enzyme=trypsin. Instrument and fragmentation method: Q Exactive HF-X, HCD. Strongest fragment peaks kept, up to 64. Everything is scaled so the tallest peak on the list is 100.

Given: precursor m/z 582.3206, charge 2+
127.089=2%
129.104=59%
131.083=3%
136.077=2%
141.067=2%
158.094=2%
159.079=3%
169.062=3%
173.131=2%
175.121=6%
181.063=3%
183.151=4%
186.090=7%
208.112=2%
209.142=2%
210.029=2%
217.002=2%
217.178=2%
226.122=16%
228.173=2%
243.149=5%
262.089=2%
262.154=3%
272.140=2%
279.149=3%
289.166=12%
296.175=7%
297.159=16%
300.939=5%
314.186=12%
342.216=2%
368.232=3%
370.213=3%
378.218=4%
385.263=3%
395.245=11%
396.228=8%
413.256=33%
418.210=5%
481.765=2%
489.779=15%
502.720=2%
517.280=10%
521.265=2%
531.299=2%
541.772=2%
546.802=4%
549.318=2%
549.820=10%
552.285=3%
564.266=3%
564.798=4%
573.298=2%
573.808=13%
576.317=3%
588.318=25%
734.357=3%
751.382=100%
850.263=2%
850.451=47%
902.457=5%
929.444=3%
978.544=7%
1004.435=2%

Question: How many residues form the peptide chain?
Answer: The peptide is 10 residues long.

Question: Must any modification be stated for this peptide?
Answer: No modification to report.

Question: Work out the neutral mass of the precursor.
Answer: Result 1162.627 Da; calc: (m/z − 1.00728) × 2.

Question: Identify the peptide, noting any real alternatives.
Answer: ANKVYAVENR
ID confidence: almost certain

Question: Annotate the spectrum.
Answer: 136.077 [Imm-Y], 158.094 [a2], 169.062 [b2-NH3], 175.121 [y1], 186.090 [b2], 228.173 [KV internal], 243.149 [NK internal], 272.140 [y2-NH3], 289.166 [y2], 296.175 [b3-H2O], 297.159 [b3-NH3], 314.186 [b3], 342.216 [NKV internal], 385.263 [a4], 395.245 [b4-H2O], 396.228 [b4-NH3], 413.256 [b4], 418.210 [y3], 489.779 [y8²⁺], 517.280 [y4], 546.802 [y9²⁺], 573.808 [precursor-NH3²⁺], 576.317 [b5], 588.318 [y5], 734.357 [y6-NH3], 751.382 [y6], 850.451 [y7], 978.544 [y8]

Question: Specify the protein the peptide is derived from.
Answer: Lactonase family protein (KII88_00795, A0AB35FXC4, Leuconostoc gelidum), residues 51 to 60 (shared; other genes: 1).

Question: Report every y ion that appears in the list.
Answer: y1, y2, y3, y4, y5, y6, y7, y8 and y9.

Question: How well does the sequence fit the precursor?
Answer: +14.7 ppm, based on a calculated m/z of 582.3120.

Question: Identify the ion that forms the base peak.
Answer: The peak at m/z 751.382 is assigned to y6, which represents the last 6 residues (YAVENR), charge 1+.